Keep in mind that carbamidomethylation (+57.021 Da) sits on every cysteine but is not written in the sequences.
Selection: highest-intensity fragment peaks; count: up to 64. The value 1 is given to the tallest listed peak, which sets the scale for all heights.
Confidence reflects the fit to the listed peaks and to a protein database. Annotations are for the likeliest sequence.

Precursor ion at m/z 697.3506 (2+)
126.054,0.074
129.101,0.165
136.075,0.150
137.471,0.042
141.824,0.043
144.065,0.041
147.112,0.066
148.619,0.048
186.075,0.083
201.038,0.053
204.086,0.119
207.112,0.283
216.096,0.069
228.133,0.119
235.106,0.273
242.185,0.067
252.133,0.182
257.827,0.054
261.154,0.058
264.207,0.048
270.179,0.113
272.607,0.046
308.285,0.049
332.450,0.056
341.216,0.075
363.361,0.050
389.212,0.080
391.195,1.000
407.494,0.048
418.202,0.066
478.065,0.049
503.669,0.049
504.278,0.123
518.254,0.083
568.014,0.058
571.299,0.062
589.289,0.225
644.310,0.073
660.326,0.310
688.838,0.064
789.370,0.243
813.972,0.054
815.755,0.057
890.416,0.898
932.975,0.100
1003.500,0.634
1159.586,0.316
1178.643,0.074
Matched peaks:
  129.101 y1-H2O+
  136.075 Imm-Y
  147.112 y1+
  207.112 a2+
  228.133 AK[+27.9949] internal
  235.106 b2+
  242.185 K[+27.9949]L-CO internal
  261.154 y2+
  270.179 K[+27.9949]L internal
  341.216 AK[+27.9949]L internal
  389.212 y3+
  391.195 b3+
  504.278 b4+
  518.254 y4+
  589.289 y5+
  660.326 y6+
  688.838 parent-NH3++
  789.370 y7+
  890.416 y8+
  1003.500 y9+
  1159.586 y10+
Best candidate: YAK[+27.9949]LTEAAEQNK
Estimated confidence: fairly high
PTMs: formylation on K3; Formula: C60H96N16O22; Theoretical neutral mass: 1392.6885 Da; Error: -1.3 ppm; Explained intensity: 75%; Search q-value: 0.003; Protein: Neurofilament medium polypeptide (NEFM, P07197); Protein positions: 296-307; Taxon: Homo sapiens; Precursor neutral mass: 1392.687 Da; Order taken from the database: Y1-A2

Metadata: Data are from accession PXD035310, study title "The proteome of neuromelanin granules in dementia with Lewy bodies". Organism: Homo sapiens. Enzymatic digestion was performed using trypsin. Tandem mass spectra were obtained on Orbitrap Fusion Lumos by means of HCD fragmentation.